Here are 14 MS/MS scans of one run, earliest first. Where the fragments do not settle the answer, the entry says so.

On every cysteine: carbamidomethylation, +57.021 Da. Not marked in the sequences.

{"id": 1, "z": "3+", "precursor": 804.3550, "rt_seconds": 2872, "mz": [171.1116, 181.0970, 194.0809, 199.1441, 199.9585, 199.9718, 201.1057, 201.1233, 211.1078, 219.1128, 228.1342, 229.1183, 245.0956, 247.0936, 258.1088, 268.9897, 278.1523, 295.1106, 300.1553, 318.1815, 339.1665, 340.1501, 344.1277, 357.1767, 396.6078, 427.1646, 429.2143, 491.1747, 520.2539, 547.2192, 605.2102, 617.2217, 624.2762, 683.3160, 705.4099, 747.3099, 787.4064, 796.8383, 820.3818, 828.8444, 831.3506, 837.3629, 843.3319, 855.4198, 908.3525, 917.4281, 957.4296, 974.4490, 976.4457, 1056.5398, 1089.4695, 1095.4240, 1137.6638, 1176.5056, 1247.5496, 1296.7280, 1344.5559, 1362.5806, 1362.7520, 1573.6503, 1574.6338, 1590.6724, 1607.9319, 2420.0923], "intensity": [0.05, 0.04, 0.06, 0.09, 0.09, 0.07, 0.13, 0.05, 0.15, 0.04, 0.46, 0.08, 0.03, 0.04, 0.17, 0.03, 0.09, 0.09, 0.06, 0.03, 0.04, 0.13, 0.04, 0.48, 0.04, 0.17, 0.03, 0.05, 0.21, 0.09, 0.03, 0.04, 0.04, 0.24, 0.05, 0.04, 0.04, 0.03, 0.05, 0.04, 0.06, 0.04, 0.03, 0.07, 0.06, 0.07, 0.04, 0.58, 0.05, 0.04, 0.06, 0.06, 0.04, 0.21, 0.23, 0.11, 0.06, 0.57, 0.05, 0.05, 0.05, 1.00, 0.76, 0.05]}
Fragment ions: 171.11 int. VA; 201.12 int. EV-28; 211.11 b2-17; 219.11 int. AF; 228.13 b2; 229.12 int. EV; 245.10 int. M[Oxidation]P; 258.11 int. QE; 278.15 y2; 295.11 int. FM[Oxidation]; 300.16 int. EVA; 318.18 int. VAF; 339.17 b3-18; 340.15 b3-17; 344.13 int. PMN[Deamidated]; 357.18 b3; 520.25 y5; 617.22 int. PMN[Deamidated]ASD; 624.28 y12^2+; 683.32 y6; 747.31 y14^2+; 820.38 y7; 917.43 y8; 957.43 y9-17; 974.45 y9; 1089.47 y10; 1176.51 y11; 1247.55 y12; 1344.56 y13-18; 1362.58 y13; 1573.65 b15-18; 1574.63 b15-17; 1590.67 y15
Candidate: VQEVAFM[Oxidation]PMN[Deamidated]ASDGPHYGANMK
P(correct): 0.99
Elemental formula: C103H155N27O34S3; Calculated monoisotopic mass: 2410.0392 Da; From protein: 34 kDa membrane antigen (tpd, A0A0B7H054)

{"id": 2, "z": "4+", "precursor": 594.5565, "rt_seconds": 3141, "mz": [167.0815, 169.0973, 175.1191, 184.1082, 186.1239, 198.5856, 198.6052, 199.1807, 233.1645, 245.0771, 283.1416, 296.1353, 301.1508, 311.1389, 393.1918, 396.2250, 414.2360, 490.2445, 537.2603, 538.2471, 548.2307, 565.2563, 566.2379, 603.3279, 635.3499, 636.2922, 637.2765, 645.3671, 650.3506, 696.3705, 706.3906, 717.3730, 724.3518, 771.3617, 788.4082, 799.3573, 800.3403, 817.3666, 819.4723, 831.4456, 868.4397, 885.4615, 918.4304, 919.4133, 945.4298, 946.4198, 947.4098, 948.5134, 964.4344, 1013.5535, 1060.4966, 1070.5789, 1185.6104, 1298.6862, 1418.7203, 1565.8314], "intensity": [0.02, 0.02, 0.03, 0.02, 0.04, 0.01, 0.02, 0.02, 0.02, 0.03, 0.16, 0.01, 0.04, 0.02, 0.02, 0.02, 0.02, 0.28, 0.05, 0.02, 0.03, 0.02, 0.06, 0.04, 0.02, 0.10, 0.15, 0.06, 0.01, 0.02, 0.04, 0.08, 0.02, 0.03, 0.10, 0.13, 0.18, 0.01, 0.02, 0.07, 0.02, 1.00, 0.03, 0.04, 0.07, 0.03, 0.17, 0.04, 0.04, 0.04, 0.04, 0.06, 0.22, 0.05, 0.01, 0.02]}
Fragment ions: 169.10 int. PA; 175.12 y1; 186.12 int. GK; 283.14 int. PAN; 296.14 int. SHA; 301.15 int. N[Deamidated]GK; 311.14 int. YF; 393.19 y3; 396.23 int. PANI; 414.24 int. IN[Deamidated]GK; 490.24 y4; 565.26 b5-18; 566.24 b5-17; 603.33 y5; 636.29 b6-18; 637.28 b6-17; 706.39 y13^2+; 717.37 y6; 788.41 y7; 799.36 b7-18; 800.34 b7-17; 817.37 b7; 868.44 y8-17; 885.46 y8; 946.42 b8-18; 947.41 b8-17; 964.43 b8; 1013.55 y9; 1060.50 b9-17; 1070.58 y10; 1185.61 y11; 1298.69 y12
Candidate: QMVSHAYFLIN[Deamidated]GKPANIPSMR
P(correct): 0.65
Alternatives: QMVSHAYFLLN[Deamidated]GKPANIPSMR - 0.35
These differ only by I and L, which have the same mass.

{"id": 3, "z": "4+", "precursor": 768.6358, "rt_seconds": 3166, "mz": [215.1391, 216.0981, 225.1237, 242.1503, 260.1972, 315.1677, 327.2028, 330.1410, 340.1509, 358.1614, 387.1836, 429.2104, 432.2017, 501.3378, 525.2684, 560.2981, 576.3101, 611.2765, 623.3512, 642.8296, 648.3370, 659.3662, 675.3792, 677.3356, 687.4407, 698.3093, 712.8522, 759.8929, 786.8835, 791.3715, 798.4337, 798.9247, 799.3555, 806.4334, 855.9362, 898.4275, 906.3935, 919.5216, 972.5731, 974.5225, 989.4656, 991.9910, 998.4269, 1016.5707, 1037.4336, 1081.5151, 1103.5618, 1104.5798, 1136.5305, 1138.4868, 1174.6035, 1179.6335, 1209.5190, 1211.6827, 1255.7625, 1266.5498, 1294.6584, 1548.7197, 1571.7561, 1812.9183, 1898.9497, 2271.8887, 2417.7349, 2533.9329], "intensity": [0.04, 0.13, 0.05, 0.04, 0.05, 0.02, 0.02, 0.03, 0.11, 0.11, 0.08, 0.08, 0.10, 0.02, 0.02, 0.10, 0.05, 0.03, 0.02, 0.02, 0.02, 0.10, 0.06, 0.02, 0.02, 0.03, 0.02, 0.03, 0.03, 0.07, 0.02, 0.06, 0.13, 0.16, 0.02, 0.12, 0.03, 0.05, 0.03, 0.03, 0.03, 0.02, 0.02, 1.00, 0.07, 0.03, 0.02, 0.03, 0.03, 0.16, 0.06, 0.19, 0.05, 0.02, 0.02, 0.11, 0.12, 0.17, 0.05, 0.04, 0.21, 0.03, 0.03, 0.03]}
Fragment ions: 216.10 b2; 260.20 y2; 330.14 b3; 429.21 b4; 501.34 y4; 525.27 b5-17; 687.44 y6; 855.94 y16^2+; 972.57 y9; 1898.95 y18
Candidate: NTNVLLGAQNM[Oxidation]STDEQGAHTGEVSVLQLK with an M+1 precursor
P(correct): 0.90
Elemental formula: C127H212N38O48S; Calculated monoisotopic mass: 3069.5037 Da; From protein: Triosephosphate isomerase (tpiA, A0A0B7GU76)

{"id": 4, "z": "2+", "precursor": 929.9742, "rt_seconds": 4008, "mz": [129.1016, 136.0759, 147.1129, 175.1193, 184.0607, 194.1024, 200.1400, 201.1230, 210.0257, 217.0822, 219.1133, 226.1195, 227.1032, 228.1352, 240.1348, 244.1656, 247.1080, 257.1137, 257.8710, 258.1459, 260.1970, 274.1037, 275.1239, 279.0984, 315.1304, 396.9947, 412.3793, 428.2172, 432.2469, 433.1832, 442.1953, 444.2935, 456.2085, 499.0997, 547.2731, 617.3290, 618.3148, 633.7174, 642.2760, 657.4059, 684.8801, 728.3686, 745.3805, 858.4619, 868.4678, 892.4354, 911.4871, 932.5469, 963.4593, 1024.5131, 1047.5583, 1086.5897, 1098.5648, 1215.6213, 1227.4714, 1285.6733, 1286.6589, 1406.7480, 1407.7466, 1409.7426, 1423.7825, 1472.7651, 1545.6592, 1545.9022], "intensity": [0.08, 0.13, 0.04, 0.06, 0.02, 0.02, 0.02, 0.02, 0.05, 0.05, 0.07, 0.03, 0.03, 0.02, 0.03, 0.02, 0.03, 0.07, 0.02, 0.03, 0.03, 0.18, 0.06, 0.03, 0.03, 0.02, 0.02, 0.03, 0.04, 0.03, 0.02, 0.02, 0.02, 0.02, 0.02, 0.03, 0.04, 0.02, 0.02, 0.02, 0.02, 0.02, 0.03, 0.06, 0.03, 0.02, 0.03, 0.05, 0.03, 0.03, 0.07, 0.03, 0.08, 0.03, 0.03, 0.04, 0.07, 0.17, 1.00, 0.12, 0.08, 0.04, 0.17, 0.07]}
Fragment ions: 129.10 y1-18; 147.11 y1; 217.08 b2; 260.20 y2; 274.10 b3; 432.25 y4; 456.21 b5-18; 617.33 y6; 745.38 y7; 858.46 y8; 1086.59 y10; 1215.62 y11; 1286.66 y12; 1472.77 y14
Candidate: SEGLSVAEN[Deamidated]ILQANGDIK
P(correct): 0.85
Alternatives: SEGLSVAENILQAN[Deamidated]GDIK - 0.15
The peaks do not settle the modification site.
Elemental formula: C78H131N21O31; Calculated monoisotopic mass: 1857.9320 Da

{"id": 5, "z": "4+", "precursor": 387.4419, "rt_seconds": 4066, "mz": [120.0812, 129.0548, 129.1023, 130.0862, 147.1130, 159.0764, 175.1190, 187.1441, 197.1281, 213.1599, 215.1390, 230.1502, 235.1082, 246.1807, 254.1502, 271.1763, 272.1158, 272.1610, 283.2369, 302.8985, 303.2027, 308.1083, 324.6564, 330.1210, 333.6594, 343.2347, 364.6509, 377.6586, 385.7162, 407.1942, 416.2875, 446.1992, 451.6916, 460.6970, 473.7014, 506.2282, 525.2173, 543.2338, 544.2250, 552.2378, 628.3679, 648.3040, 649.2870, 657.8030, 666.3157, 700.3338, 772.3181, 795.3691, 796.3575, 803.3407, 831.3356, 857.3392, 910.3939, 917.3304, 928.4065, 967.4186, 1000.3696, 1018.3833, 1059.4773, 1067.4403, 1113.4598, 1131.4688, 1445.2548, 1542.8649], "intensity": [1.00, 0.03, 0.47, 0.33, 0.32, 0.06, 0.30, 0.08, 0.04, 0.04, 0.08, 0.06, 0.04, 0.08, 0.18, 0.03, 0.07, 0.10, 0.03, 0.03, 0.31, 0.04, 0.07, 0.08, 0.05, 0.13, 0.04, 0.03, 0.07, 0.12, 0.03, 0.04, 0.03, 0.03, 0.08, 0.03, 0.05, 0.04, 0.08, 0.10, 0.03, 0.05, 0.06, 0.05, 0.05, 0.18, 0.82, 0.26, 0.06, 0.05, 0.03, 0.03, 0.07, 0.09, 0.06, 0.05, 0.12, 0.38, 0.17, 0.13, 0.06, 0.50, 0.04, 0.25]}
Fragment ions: 120.08 imm F; 129.10 y1-18; 130.09 y1-17; 147.11 y1; 159.08 int. TG; 187.14 a2; 197.13 b2-18; 215.14 b2; 246.18 y2; 254.15 b3-18; 272.16 b3; 303.20 y3; 416.29 y4; 506.23 y9-18^2+; 628.37 y6; 657.80 y12-18^2+; 772.32 b7; 910.39 y8-18; 928.41 y8; 1113.46 b10-18; 1131.47 b10
Candidate: ITGVFTDFPDIGVK with a calcium ion in place of two protons (+37.947 Da); the site is not settled
P(correct): 0.90
From protein: glycerophosphodiester phosphodiesterase (glpQ, A0AAE6IW36)

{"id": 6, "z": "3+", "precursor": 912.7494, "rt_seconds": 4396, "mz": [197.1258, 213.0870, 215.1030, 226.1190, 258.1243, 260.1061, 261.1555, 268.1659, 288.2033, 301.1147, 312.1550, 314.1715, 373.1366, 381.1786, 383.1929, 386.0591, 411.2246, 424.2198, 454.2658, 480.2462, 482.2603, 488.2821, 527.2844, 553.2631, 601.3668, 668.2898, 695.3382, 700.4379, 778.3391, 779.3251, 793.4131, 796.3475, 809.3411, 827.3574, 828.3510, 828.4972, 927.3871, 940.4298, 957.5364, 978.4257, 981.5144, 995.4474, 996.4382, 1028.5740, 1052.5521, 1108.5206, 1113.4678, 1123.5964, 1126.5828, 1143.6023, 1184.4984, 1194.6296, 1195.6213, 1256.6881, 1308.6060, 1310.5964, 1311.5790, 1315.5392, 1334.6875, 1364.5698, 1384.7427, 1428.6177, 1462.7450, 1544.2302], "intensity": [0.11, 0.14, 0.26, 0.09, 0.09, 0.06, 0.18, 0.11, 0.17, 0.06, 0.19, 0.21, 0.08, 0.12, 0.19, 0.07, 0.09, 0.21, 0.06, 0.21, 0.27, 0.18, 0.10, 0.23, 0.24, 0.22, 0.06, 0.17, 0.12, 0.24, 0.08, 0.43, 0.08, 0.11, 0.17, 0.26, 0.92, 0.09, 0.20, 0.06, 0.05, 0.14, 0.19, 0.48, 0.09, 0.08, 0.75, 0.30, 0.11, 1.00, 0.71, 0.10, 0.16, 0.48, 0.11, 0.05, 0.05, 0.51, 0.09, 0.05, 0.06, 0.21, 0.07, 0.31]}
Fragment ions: 213.09 int. PD; 215.10 b2; 258.12 int. AW; 260.11 int. MQ; 261.16 y2; 268.17 int. VPA; 301.11 int. N[Deamidated]GQ; 312.16 int. DVP; 314.17 b3; 373.14 int. QDE; 381.18 int. PAPD; 383.19 int. DVPA; 411.22 b4; 424.22 y3; 454.27 a5; 480.25 int. PAPDV; 482.26 b5; 553.26 y4; 668.29 y5; 778.34 y6-18; 779.33 y6-17; 793.41 b8; 796.35 y6; 927.39 y7; 1113.47 y8; 1184.50 y9; 1308.61 b13; 1315.54 y10; 1428.62 y11
Candidate: VDVPAPDVNTN[Deamidated]GQIMAWMQDEYNK
P(correct): 0.80
Alternatives: VDVPAPDVN[Deamidated]TNGQIMAWMQDEYNK - 0.15
The peaks do not settle the modification site.

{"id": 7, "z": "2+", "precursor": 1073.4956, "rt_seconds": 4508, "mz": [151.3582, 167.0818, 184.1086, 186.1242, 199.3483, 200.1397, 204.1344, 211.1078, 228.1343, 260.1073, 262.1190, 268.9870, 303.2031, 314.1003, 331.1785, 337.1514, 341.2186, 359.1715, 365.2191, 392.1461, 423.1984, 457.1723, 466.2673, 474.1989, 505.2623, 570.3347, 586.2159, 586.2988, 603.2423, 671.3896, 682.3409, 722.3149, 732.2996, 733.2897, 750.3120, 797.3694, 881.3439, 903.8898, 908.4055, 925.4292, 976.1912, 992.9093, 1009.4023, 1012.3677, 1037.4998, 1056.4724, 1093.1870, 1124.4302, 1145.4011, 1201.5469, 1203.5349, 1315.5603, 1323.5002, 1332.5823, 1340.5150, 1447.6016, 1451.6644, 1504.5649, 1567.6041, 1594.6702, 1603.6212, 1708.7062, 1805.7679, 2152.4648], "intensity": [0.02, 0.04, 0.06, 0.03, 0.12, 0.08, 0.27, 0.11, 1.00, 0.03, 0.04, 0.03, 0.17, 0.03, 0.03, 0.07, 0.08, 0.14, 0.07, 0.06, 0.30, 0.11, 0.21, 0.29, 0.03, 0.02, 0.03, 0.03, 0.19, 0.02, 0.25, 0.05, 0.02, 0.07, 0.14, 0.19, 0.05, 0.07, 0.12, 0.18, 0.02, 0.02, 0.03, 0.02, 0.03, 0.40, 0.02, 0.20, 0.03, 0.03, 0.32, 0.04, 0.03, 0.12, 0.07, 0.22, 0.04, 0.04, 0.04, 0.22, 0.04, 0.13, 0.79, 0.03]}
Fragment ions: 186.12 y2-18; 200.14 a2; 204.13 y2; 211.11 b2-17; 228.13 b2; 260.11 int. MQ; 262.12 int. NF; 303.20 y3; 341.22 b3; 359.17 int. PNF; 392.15 int. FDE; 466.27 y4; 474.20 int. PNFD; 603.24 int. PNFDE; 682.34 y6; 750.31 int. PNFDEF; 797.37 y7; 908.41 y8-17; 925.43 y8; 1056.47 y9; 1203.53 y10; 1315.56 y11-17; 1332.58 y11; 1447.60 y12; 1594.67 y13; 1708.71 y14; 1805.77 y15
Candidate: INIPNFDEFMQN[Deamidated]SEYVGK
P(correct): 0.99
Elemental formula: C96H140N22O32S; Calculated monoisotopic mass: 2144.9725 Da; From protein: LysM domain protein (FUT82_15720, A0A0B7H2T3)

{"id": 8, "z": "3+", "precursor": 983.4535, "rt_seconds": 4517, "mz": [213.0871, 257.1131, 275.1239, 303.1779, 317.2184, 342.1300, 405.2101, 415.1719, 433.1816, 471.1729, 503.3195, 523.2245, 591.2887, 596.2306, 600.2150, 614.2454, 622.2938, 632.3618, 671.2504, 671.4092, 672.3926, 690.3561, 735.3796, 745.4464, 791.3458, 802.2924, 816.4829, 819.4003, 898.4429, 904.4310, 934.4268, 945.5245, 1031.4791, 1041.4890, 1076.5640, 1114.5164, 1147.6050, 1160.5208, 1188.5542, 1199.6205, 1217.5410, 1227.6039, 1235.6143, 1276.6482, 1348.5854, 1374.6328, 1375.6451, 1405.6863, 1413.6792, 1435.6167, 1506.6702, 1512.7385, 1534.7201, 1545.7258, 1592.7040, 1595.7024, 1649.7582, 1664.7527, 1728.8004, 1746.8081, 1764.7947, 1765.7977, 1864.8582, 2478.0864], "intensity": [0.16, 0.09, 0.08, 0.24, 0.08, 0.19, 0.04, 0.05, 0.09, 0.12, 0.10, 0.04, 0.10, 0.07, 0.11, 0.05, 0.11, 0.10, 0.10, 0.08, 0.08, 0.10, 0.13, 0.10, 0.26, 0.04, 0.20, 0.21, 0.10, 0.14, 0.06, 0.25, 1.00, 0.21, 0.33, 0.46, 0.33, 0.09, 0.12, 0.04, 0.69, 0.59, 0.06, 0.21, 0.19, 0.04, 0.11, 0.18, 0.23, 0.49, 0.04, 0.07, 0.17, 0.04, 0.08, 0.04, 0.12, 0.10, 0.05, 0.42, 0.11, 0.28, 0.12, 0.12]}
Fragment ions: 213.09 int. PD; 342.13 int. EPD; 405.21 y3; 471.17 int. EPDE; 523.22 b6; 591.29 y4; 622.29 b7; 690.36 y5; 735.38 b8; 819.40 y6; 898.44 b9; 934.43 y7; 1031.48 y8; 1114.52 b11; 1160.52 y9; 1217.54 y10; 1227.60 b12; 1348.59 y11; 1413.68 b13; 1435.62 y12; 1512.74 b14
Candidate: GAEGAHVLYTDIWVSMGEPDEVWTER with an M+1 precursor
P(correct): 0.99
Elemental formula: C131H191N33O43S; Calculated monoisotopic mass: 2946.3494 Da; From protein: Ornithine carbamoyltransferase (argI, A0A0B7GUI7)

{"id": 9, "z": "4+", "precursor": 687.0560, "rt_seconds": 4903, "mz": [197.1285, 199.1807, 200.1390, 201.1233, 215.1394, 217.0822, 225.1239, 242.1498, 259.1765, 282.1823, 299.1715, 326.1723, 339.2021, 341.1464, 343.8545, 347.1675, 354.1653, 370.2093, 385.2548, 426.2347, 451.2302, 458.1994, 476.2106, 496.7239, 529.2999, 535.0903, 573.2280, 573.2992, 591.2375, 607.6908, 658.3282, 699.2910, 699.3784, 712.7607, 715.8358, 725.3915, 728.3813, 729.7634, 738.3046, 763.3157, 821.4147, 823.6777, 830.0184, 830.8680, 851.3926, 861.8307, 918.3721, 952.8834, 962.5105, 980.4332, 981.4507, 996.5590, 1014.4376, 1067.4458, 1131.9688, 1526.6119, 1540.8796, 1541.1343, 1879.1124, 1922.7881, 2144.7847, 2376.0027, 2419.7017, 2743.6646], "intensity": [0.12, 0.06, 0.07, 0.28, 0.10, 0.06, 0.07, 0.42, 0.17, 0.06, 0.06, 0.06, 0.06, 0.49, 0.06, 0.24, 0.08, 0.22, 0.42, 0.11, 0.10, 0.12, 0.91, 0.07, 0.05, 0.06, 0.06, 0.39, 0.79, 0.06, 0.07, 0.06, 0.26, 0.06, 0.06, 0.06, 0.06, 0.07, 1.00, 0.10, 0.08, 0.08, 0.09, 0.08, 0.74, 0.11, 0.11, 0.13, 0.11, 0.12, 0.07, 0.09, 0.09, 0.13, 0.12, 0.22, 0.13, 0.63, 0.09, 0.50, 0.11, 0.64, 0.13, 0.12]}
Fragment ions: 201.12 int. IS; 217.08 int. SE; 242.15 b3; 299.17 int. GLQ; 339.20 int. LQP; 341.15 int. PGAD; 347.17 y3; 370.21 b4; 458.20 y4-18; 476.21 y4; 573.23 y5-18; 591.24 y5; 738.30 y6; 851.39 y7; 861.83 y15^2+; 918.37 y16^2+; 952.88 y17-18^2+; 980.43 y8; 1922.79 y17; 2376.00 y22
Candidate: AGLQPGADISIALDCASSELFDEGDR with a calcium ion in place of two protons (+37.947 Da); the site is not settled
P(correct): 0.40

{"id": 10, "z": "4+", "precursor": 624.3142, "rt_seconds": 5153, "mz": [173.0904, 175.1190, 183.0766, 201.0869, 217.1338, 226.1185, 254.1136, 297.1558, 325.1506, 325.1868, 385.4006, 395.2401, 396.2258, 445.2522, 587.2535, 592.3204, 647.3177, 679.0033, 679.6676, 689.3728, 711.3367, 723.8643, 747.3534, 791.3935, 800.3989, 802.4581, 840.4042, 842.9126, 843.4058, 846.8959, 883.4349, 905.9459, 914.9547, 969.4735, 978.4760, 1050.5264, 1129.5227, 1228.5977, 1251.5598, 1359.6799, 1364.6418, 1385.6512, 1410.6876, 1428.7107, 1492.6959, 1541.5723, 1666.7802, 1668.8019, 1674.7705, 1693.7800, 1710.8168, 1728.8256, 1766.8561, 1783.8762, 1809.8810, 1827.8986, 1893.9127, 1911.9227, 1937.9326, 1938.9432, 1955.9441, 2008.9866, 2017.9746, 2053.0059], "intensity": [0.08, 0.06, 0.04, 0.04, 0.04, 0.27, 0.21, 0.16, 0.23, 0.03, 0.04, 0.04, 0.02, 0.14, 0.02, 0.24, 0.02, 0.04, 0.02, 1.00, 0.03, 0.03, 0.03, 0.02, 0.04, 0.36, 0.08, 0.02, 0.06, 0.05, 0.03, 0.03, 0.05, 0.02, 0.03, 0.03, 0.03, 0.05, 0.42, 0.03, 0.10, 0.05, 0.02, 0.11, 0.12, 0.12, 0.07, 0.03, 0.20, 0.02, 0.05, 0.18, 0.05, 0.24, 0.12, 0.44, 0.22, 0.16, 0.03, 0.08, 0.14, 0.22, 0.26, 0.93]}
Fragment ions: 173.09 a2; 175.12 y1; 183.08 b2-18; 201.09 b2; 226.12 int. PQ; 254.11 b3-18; 325.15 b4-18; 325.19 int. VPQ; 396.23 int. AVPQ; 445.25 y4; 587.25 y10^2+; 592.32 y5; 689.37 y6; 791.39 y14-18^2+; 800.40 y14^2+; 802.46 y7; 905.95 y16-17^2+; 969.47 y17-18^2+; 978.48 y17^2+; 1385.65 y12; 1674.77 b16-18; 1710.82 y15-18; 1728.83 y15; 1809.88 y16-18; 1827.90 y16; 1937.93 y17-18; 1938.94 y17-17; 1955.94 y17; 2053.01 y18
Candidate: EAAAVPQVETIVLSMDLPFAQAR + a calcium ion in place of two protons (+37.947 Da) (site open)
P(correct): 0.90

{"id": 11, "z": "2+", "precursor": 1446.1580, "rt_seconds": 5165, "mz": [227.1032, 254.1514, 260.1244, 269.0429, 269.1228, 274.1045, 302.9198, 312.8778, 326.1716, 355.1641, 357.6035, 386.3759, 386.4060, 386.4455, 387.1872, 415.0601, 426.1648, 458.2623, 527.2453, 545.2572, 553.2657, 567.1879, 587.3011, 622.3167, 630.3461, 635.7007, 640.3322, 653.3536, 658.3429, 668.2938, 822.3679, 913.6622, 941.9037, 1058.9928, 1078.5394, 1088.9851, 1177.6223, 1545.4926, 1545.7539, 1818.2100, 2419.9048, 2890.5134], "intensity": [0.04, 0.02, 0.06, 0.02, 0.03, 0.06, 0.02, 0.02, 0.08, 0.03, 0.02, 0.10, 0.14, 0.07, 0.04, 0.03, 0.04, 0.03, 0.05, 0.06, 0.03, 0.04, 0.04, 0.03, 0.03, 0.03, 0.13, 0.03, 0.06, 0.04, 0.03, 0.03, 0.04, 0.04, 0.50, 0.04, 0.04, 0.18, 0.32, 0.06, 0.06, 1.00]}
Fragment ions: 254.15 b3-18; 260.12 y3; 387.19 b4; 587.30 b6; 630.35 a7; 640.33 b7-18; 658.34 b7
Candidate: LTGDVTAPEVVLDSGCFFSGVCSMTSPG with an M+1 precursor
P(correct): 0.60

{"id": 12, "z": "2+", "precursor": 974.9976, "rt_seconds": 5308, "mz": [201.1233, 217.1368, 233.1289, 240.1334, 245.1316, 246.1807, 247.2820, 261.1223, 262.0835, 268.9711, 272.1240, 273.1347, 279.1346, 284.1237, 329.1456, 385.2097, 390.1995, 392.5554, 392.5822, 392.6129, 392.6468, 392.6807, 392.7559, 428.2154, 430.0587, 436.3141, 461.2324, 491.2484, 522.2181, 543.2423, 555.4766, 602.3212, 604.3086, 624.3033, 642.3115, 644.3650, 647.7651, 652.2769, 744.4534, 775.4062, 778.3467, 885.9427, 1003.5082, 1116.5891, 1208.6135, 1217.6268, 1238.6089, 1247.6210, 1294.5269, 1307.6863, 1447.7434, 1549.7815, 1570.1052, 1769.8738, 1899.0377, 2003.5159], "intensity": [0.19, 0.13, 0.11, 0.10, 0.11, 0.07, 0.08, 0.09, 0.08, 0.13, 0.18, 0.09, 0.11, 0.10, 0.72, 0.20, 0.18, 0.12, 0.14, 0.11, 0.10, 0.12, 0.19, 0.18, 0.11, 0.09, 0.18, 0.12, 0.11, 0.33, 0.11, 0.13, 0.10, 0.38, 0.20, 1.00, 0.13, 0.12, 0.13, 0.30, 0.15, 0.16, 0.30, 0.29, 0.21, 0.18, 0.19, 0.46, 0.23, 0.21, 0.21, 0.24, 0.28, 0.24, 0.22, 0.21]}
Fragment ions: 272.12 b2; 329.15 b3; 385.21 int. LGVD; 390.20 y3; 428.22 b4; 461.23 y4; 543.24 b5; 624.30 y5; 642.31 b6; 1208.61 y11; 1307.69 y12
Candidate: [Carbamyl]-DLGVDVVIEATGIYANEK
P(correct): 0.90
Elemental formula: C85H137N21O31; Calculated monoisotopic mass: 1947.9789 Da

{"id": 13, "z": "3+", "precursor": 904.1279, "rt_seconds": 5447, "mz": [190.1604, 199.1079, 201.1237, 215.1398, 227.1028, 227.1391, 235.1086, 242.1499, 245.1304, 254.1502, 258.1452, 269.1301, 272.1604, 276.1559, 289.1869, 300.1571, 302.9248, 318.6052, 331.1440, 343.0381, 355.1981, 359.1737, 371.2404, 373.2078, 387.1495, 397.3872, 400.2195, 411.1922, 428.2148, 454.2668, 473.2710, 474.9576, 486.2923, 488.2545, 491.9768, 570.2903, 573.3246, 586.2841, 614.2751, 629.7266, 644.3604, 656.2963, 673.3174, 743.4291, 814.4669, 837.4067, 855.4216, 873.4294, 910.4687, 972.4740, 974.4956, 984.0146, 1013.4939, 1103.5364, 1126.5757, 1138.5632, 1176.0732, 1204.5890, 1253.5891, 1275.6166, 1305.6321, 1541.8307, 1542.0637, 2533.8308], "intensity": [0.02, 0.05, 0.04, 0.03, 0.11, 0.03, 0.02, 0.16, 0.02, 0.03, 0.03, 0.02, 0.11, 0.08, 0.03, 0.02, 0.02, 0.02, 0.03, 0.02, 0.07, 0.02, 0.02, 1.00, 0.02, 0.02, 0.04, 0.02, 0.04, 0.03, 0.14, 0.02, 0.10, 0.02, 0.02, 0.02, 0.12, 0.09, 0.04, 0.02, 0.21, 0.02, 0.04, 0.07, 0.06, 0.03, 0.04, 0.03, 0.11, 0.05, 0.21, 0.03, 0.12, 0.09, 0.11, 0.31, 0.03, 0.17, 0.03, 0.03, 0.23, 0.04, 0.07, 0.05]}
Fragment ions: 199.11 int. PE-28; 201.12 int. SI; 215.14 int. LT; 227.10 int. PE; 242.15 int. LQ; 254.15 b3-18; 258.15 y2-18; 272.16 b3; 276.16 y2; 331.14 int. CAV; 355.20 y3-18; 373.21 y3; 400.22 b4; 428.21 int. ALQN[Deamidated]; 486.29 y4; 573.32 y5; 586.28 b6; 644.36 y6; 673.32 b7; 743.43 y7; 814.47 y8; 855.42 b9-18; 873.43 b9; 974.50 y9; 1013.49 b11-18; 1103.54 y10; 1126.58 b12-18; 1204.59 y11; 1305.63 y12
Candidate: SALQN[Deamidated]ASSIASLM[Oxidation]LTTECAVASIPEK with an M+1 precursor
P(correct): 0.90
Elemental formula: C113H193N29O43S2; Calculated monoisotopic mass: 2708.3248 Da; From protein: Chaperonin GroEL (groL, A0A0B7GQ81)

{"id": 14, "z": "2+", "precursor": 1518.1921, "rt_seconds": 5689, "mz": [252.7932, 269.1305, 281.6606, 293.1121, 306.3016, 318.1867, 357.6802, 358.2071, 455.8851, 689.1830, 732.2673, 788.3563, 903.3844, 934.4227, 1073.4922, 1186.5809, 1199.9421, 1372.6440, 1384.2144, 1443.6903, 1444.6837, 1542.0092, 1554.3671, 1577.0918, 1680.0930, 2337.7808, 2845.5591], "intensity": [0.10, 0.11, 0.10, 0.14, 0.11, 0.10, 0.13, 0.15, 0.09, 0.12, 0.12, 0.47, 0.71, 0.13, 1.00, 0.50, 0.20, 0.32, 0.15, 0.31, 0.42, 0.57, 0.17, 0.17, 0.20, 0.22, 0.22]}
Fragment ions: 293.11 int. EY; 358.21 y4; 788.36 y7; 903.38 y8; 1073.49 y10; 1186.58 y11; 1372.64 y12; 1443.69 y13; 1444.68 y13 13C
Candidate: YSAEYEENLYDTLAWLGIDWDEGGPK with an M+1 precursor
P(correct): 0.90
Elemental formula: C139H192N30O47; Calculated monoisotopic mass: 3033.3556 Da; From protein: Glutamate--tRNA ligase (gltX, A0A0B7GWK5)

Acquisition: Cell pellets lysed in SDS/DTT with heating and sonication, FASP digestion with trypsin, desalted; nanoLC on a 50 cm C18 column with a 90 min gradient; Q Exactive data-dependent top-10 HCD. Experimental condition: organism: Treponema phagedenis; material: cell pellet. Proteins were proteolysed with trypsin. Data were collected on Q Exactive.